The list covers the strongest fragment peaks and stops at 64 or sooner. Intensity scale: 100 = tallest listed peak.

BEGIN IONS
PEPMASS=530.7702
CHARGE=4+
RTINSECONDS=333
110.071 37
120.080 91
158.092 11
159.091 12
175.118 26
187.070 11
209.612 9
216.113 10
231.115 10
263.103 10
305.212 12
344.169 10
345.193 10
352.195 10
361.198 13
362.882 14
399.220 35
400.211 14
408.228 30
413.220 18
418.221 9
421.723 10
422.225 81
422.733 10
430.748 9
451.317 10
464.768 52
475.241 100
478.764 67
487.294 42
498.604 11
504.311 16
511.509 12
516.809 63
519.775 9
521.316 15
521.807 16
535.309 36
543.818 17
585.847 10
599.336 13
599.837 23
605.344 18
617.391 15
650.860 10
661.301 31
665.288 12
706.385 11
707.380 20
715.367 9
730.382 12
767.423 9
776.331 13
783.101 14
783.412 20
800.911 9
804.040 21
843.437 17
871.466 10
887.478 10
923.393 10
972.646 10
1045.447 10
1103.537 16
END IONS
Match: (+304.21)-YHTHLLQFDGEGGWR
Estimated probability: 99%
Protein: ATP-binding cassette sub-family D member 2 (ABCD2, Q9UBJ2)
Organism: Homo sapiens
Neutral mass: 2119.052 Da
Residues whose order the peaks leave open: Y1-H2, G10-E11
Explained peaks:
- 110.071: immonium H
- 120.080: immonium F
- 158.092: y1-NH3+
- 159.091: immonium W
- 175.118: y1+
- 187.070: internal GE
- 209.612: y3++
- 263.103: internal FD
- 305.212: cleaved tag
- 344.169: y2-NH3+
- 352.195: internal THL
- 361.198: y2+
- 400.211: y3-H2O+
- 413.220: b4-H2O++
- 418.221: y3+
- 422.225: b4++
- 475.241: y4+
- 478.764: b5++
- 535.309: b6++
- 599.336: b7++
- 605.344: b2+
- 661.301: y6+
- 706.385: b3+
- 730.382: b9++
- 776.331: y7+
- 843.437: b4+
- 923.393: y8+

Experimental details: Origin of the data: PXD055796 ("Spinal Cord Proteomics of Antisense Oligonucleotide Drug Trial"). The sample material stems from Homo sapiens. Recorded for this sample: run type: fraction series; material: spinal cord tissue; extract: high-pH reversed-phase peptide fraction; fraction: 87. The proteins underwent trypsin digestion. Setup: Orbitrap Astral, HCD.